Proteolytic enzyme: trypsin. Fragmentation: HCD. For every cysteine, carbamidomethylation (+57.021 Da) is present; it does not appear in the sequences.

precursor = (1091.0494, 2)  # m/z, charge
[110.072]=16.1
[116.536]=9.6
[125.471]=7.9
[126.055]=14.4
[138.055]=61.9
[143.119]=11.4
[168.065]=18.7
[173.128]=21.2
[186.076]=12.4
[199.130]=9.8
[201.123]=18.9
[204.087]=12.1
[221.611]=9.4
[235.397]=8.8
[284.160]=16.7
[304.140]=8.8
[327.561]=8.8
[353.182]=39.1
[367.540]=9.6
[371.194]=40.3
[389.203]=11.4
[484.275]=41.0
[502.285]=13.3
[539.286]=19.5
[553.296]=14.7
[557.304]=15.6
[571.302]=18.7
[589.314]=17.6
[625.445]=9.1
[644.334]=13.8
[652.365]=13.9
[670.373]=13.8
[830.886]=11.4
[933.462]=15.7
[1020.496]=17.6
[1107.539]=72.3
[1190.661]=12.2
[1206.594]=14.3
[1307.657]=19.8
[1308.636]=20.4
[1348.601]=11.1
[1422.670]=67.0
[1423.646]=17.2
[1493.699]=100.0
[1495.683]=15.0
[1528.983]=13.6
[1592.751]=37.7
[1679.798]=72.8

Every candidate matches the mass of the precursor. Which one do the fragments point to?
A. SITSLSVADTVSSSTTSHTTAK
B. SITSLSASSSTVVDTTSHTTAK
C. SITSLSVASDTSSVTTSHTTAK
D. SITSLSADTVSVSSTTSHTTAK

SITSLSVADTVSSSTTSHTTAK, option A. Counting the matched b and y ions gives 14 for A, 8 for B, 10 for C and 11 for D.

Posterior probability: 99%
Explained peaks:
557.304  y5
644.334  y6
933.462  y9
1020.496  y10
1107.539  y11
1206.594  y12
1307.657  y13
1422.670  y14
1493.699  y15
1679.798  y17
201.123  b2
389.203  b4
502.285  b5
589.314  b6
539.286  y5-H2O
284.160  b3-H2O
371.194  b4-H2O
484.275  b5-H2O
571.302  b6-H2O
670.373  b7-H2O
173.128  a2
110.072  imm. H